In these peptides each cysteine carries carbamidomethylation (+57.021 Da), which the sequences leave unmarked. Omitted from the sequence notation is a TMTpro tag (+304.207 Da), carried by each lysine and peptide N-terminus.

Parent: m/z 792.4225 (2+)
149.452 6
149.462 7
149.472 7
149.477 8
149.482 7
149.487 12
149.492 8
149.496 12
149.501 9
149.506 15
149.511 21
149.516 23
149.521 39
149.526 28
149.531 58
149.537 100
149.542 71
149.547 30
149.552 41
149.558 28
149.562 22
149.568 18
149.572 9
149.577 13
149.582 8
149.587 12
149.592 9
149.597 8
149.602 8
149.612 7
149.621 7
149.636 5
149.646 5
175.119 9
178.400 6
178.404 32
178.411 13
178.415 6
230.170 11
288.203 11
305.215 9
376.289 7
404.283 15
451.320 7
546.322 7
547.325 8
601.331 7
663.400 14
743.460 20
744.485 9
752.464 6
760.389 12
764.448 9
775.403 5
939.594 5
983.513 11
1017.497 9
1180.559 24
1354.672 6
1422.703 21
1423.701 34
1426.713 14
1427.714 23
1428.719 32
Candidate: VYSTNNPSELR (75%)
Fragment matches:
  175.119 y1
  288.203 y2
  305.215 whole tag
  376.289 a1
  404.283 b1
  601.331 y5
  983.513 b6
  1017.497 y9
  1180.559 y10

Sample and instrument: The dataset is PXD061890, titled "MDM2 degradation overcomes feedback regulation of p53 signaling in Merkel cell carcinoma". Species sampled: Homo sapiens. Protease: trypsin. Acquired on Orbitrap Fusion Lumos with HCD.